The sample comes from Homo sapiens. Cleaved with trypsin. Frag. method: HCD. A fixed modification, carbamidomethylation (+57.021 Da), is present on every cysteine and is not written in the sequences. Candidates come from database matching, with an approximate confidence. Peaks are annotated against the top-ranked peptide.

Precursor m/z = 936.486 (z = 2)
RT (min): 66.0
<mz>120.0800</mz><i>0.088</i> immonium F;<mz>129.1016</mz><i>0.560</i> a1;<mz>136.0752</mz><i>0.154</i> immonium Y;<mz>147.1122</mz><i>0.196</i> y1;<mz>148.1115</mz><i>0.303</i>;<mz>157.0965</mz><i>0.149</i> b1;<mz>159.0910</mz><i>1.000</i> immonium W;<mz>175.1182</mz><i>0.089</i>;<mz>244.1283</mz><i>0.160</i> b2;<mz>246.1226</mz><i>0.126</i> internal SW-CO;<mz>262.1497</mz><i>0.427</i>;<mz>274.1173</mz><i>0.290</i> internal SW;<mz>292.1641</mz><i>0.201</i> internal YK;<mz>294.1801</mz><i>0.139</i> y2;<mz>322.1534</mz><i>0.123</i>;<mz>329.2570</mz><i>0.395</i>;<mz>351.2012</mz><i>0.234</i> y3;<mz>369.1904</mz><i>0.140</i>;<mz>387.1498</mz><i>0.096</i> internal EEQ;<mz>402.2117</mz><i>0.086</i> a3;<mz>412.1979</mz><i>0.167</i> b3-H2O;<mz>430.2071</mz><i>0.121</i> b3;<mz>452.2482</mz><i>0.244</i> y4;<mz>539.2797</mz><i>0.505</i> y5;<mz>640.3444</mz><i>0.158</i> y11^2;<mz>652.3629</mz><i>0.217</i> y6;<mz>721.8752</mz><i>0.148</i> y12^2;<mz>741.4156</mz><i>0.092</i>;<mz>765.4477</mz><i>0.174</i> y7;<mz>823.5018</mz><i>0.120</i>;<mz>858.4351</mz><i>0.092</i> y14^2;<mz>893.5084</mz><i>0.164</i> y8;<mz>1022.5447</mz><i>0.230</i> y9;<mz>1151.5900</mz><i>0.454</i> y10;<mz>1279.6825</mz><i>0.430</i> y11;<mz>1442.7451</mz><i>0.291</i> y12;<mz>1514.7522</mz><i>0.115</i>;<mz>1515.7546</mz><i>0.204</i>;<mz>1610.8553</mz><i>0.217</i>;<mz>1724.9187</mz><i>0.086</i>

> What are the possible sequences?
(carb)-ISWYKEEQLLSTGFK
Confidence in the match: very strong, 99%

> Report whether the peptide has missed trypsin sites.
Missed cleavages: 1; C-terminal to K5.

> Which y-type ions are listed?
y1, y2, y3, y4, y5, y6, y7, y8, y9, y10, y11, y12 and y14.